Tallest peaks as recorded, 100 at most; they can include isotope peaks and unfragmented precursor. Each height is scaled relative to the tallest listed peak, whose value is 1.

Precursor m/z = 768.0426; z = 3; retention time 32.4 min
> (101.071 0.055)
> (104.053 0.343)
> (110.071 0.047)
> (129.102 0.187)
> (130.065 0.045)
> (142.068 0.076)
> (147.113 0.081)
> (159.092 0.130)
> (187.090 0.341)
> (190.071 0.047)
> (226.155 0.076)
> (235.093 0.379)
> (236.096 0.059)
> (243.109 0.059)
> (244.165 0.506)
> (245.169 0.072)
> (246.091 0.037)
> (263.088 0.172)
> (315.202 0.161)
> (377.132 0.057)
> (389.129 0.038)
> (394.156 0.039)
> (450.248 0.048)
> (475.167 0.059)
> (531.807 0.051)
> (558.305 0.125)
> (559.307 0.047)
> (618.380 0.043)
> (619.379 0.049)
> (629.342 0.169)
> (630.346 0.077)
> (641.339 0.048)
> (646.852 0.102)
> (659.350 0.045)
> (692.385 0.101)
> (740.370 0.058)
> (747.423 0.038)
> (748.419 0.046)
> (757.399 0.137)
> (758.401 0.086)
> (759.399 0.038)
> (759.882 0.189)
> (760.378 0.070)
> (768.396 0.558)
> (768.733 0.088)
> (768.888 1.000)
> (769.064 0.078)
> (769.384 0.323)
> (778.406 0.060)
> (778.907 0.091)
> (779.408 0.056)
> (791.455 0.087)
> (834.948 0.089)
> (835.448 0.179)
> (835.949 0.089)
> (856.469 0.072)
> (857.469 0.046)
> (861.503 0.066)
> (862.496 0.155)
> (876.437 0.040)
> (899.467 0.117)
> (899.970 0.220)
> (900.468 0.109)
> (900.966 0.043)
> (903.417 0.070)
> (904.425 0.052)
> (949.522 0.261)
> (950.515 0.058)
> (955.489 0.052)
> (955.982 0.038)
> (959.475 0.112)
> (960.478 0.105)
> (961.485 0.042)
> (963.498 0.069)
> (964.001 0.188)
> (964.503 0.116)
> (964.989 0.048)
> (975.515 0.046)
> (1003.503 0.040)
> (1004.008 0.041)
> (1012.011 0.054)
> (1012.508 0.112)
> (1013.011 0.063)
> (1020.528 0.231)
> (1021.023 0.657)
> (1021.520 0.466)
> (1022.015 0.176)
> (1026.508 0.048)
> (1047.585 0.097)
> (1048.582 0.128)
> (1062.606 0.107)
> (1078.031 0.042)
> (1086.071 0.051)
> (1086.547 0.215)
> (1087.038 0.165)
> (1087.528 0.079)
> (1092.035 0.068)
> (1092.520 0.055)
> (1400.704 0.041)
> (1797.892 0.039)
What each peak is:
- 244.165: y2+
- 235.093: a2+
- 104.053: imm M
- 1020.528: y18++
- 899.970: y16++ iso1
- 129.102: y1-H2O+
- 263.088: b2+
- 629.342: y6+
- 315.202: y3+
- 757.399: y7+
- 159.092: imm W
- 558.305: y5+
- 899.467: y16++
- 959.475: y9+
- 1012.508: y18-NH3++ iso1
- 900.468: y16++ iso2
- 960.478: y9+ iso1
- 778.907: y14++ iso1
- 834.948: y15++
- 758.401: y7+ iso1
- 147.113: y1+
- 630.346: y6+ iso1
- 226.155: y2-H2O+
- 245.169: y2+ iso1
- 856.469: y8+
- 903.417: b7+
- 963.498: y17++
- 1013.011: y18-NH3++ iso2
- 778.406: y14++
- 236.096: a2+ iso1
- 740.370: y7-NH3+
- 377.132: b3+
- 779.408: y14++ iso2
- 101.071: imm Q
- 1012.011: y18-NH3++
- 904.425: b7+ iso1
- 559.307: y5+ iso1
- 857.469: y8+ iso1
- 900.966: y16++ iso3
- 961.485: y9+ iso2
- 759.399: y7+ iso2
Hits:
  MMNQELRPETLCVQAGWAPK, probability 99%
Modified residues: none | Theoretical neutral mass: 2301.1068 Da | Bonds covered: 14 of 19 | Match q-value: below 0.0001 | Source protein: O-acetylhomoserine/O-acetylserine sulfhydrylase (Amuc_0790, B2UQ89) | Location: 4-23

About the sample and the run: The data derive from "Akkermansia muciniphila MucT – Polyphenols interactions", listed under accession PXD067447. The sample originates from Akkermansia muciniphila ATCC BAA-835. Experimental condition: strain: MucT (ATCC BAA-835); material: cells; medium: basal medium; treatment: vehicle control; time: 21 h. Enzyme used for proteolysis: trypsin. Mass spectrometer: Orbitrap Exploris 480. Fragmentation method: HCD.